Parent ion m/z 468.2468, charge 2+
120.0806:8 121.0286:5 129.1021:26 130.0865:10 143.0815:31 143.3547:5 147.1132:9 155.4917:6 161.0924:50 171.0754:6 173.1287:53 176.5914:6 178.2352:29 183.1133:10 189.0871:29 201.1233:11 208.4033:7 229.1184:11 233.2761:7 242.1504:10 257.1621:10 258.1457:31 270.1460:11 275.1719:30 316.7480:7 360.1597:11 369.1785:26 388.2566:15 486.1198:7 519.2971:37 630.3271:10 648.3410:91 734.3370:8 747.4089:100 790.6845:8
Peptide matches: {"STVEMLQK": "99%"}
Modifications: none; Formula: C39H70N10O14S; Monoisotopic mass: 934.4794 Da; Intensity explained: 78%; Cleavages seen: 6 of 7; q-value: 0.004; Measured neutral mass: 934.479 Da
Assignments: y1 at 147.1132, y2 at 275.1719, y3 at 388.2566, y4 at 519.2971, y5 at 648.3410, y6 at 747.4089, b2 at 189.0871, y1-H2O at 129.1021, y1-NH3 at 130.0865, y2-H2O at 257.1621, y2-NH3 at 258.1457, y5-H2O at 630.3271, b2-H2O at 171.0754, b3-H2O at 270.1460, a2 at 161.0924, TV-CO internal at 173.1287, TV-H2O internal at 183.1133, TV internal at 201.1233, VE internal at 229.1184, LQ internal at 242.1504, VEM internal at 360.1597

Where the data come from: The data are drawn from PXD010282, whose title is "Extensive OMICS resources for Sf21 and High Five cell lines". Organisms in this study: Spodoptera frugiperda and Trichoplusia ni. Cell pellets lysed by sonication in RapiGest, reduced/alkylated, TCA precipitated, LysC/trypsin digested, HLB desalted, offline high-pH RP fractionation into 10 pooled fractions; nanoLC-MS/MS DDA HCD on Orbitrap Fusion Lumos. Recorded for this sample: strain: High Five; material: cells; extract: tryptic peptides, high pH reversed-phase prefractionated; method: MaxQuant Andromeda peak list, HCD FTMS. The protease here was trypsin. The peak lists were processed by MaxQuant, which moves fragments of known charge to their 1+ m/z.